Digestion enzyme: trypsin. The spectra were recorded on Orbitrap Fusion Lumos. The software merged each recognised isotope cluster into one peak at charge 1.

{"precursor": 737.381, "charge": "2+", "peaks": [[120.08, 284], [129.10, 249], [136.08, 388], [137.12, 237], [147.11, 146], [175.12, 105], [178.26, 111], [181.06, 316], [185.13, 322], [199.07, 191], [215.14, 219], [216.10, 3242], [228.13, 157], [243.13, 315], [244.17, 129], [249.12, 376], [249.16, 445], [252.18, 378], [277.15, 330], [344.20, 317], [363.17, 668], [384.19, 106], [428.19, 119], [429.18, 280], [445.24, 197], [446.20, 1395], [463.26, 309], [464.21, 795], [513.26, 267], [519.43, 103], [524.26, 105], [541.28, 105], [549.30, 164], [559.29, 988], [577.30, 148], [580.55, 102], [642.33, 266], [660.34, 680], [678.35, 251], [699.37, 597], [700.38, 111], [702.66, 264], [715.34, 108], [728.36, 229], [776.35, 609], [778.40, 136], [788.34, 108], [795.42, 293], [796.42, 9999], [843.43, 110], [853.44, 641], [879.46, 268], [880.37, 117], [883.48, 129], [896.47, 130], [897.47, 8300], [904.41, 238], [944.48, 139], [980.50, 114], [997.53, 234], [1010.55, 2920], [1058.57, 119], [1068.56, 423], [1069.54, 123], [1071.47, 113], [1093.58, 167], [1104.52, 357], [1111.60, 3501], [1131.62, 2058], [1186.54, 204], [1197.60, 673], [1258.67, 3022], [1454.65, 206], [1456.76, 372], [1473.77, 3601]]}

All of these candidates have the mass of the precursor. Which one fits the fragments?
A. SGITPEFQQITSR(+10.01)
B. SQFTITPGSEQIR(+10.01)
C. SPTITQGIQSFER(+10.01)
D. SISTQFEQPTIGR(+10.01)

SQFTITPGSEQIR(+10.01), choice B. How many b and y ions match? 2 for A, 12 for B, 1 for C and 1 for D.

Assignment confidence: very high, 99%
Matched peaks: {"120.08": "imm. F", "185.13": "y1", "199.07": "b2-NH3", "215.14": "int TI", "216.10": "b2", "249.12": "int FT", "363.17": "b3", "446.20": "b4-H2O", "463.26": "int FTIT", "464.21": "b4", "549.30": "a5", "559.29": "b5-H2O", "577.30": "b5", "660.34": "b6-H2O", "678.35": "b6", "699.37": "y6", "796.42": "y7", "879.46": "y8-H2O", "897.47": "y8", "1010.55": "y9", "1093.58": "y10-H2O", "1111.60": "y10", "1258.67": "y11"}